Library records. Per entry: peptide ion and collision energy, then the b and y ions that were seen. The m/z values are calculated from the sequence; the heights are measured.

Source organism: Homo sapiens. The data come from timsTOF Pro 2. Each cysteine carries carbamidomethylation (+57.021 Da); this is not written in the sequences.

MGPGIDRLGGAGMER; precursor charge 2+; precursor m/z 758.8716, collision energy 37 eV
304.16 ... 898 = y2
343.14 ... 224 = b4
435.20 ... 837 = y3
456.23 ... 490 = b5
492.22 ... 204 = y4
571.25 ... 204 = b6
620.28 ... 1000 = y6
677.30 ... 1000 = y7
790.39 ... 796 = y8
840.44 ... 265 = b8
897.46 ... 408 = b9
946.49 ... 449 = y9
1082.54 ... 469 = b12
1213.58 ... 551 = b13
1342.62 ... 837 = b14

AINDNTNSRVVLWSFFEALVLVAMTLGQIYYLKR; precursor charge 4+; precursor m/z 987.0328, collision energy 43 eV
299.17 ... 458 = b3
493.74 ... 966 = b9^2
543.27 ... 407 = b10^2
579.36 ... 1000 = y4
728.90 ... 356 = y12^2
742.39 ... 390 = b13^2
941.06 ... 644 = y16^2
976.57 ... 220 = y17^2
1040.59 ... 424 = y8
1041.09 ... 898 = y18^2
1114.63 ... 966 = y19^2
1184.60 ... 169 = b11
1188.16 ... 373 = y20^2
1231.68 ... 576 = y21^2
1254.72 ... 373 = y10
1297.69 ... 813 = b12
1456.80 ... 186 = y12

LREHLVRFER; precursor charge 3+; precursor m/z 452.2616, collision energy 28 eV
268.65 ... 450 = b4^2
270.19 ... 580 = b2
304.16 ... 166 = y2
304.17 ... 491 = y4^2
374.73 ... 71 = b6^2
399.24 ... 177 = b3
410.25 ... 166 = y6^2
451.23 ... 243 = y3
452.78 ... 284 = b7^2
478.77 ... 1000 = y7^2
526.31 ... 136 = b8^2
536.29 ... 793 = b4
543.30 ... 562 = y8^2
590.83 ... 385 = b9^2
607.33 ... 249 = y4
649.38 ... 219 = b5
706.40 ... 325 = y5
1085.59 ... 118 = y8

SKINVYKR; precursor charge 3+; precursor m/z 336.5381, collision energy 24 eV
303.21 ... 1000 = y2
329.22 ... 210 = b3
466.28 ... 529 = y3
565.35 ... 302 = y4
679.39 ... 731 = y5
792.47 ... 202 = y6